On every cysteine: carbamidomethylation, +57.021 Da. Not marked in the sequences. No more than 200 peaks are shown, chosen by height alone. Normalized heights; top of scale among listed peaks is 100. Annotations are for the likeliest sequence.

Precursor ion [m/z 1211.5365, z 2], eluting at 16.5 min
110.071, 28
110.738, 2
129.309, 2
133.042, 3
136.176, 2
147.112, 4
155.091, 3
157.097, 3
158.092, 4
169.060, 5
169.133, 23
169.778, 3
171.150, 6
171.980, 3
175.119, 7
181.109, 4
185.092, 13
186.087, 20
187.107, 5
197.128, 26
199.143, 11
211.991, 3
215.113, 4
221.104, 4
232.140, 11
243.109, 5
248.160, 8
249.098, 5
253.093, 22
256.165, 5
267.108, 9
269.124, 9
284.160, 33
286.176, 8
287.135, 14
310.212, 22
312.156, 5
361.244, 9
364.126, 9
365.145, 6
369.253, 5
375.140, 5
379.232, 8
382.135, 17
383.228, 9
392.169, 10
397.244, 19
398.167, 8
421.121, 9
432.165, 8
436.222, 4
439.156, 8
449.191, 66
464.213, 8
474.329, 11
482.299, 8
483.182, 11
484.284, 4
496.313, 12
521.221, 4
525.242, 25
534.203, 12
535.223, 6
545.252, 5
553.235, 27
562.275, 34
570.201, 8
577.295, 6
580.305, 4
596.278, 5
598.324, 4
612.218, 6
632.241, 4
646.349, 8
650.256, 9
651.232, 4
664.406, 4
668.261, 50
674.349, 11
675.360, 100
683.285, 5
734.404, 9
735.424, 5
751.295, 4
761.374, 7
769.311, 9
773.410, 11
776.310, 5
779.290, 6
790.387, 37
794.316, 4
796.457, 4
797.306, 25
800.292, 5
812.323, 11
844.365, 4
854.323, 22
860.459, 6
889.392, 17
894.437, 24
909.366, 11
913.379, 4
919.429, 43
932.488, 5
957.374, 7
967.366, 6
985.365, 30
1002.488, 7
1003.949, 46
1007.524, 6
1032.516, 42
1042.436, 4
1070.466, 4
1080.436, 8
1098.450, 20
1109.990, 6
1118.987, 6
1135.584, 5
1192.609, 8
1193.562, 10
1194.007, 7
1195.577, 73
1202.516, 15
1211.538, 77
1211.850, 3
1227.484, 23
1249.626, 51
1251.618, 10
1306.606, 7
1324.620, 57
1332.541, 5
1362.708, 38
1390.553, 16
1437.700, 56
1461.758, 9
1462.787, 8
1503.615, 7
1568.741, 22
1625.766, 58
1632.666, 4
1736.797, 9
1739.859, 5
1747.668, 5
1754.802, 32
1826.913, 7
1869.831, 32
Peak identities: 110.07 imm H; 133.04 imm C(cam); 158.09 a2; 169.06 b2-NH3; 175.12 y1; 186.09 b2; 215.11 y2-NH3; 232.14 y2; 249.10 EH-H2O internal; 253.09 HD internal; 267.11 EH internal; 269.12 b3-H2O; 287.14 b3; 364.13 EHD-H2O internal; 375.14 y3-NH3; 382.14 EHD internal; 392.17 y3; 398.17 b4-H2O; 432.17 y4-NH3; 439.16 HDEG internal; 449.19 y4; 483.18 TEHD internal; 521.22 YLED internal; 525.24 a5; 535.22 b5-H2O; 545.25 y5-NH3; 553.24 b5; 562.28 y5; 650.26 b6-H2O; 651.23 b6-NH3; 668.26 b6; 675.36 y6; 769.31 a7; 779.29 b7-H2O; 790.39 y7; 797.31 b7; 854.32 b8; 919.43 y8; 957.37 a9; 985.37 b9; 1003.95 y17++; 1032.52 y9; 1080.44 b10-H2O; 1098.45 b10; 1109.99 y19-H2O++; 1118.99 y19++; 1195.58 y10; 1211.54 precursor++; 1227.48 b11; 1306.61 y11-H2O; 1324.62 y11; 1390.55 b12; 1437.70 y12; 1568.74 y13; 1625.77 y14; 1736.80 y15-H2O; 1754.80 y15; 1869.83 y16
Peptide: GQTEHDEGMLEYLEDIIGCGR (99%)
PTMs: only the fixed ones
Monoisotopic mass: 2421.0577 Da
Neutral mass: 2421.058 Da
Likely also present: VVSPVLSGGYVLGGGAICMELLTK, 2+, precursor 1210.65. Ions: 147.11 y1; 199.14 b2; 248.16 y2; 286.18 b3; 361.24 y3; 383.23 b4; 474.33 y4; 482.30 b5; 796.46 b9; 894.44 y7; 1007.52 y8; 1135.58 y10; 1192.61 y11; 1249.63 y12; 1362.71 y13

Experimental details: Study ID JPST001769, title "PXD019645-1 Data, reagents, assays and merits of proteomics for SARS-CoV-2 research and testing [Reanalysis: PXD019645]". The protein sample was treated with trypsin for digestion. The experiment used Orbitrap Fusion Lumos as its mass spectrometer.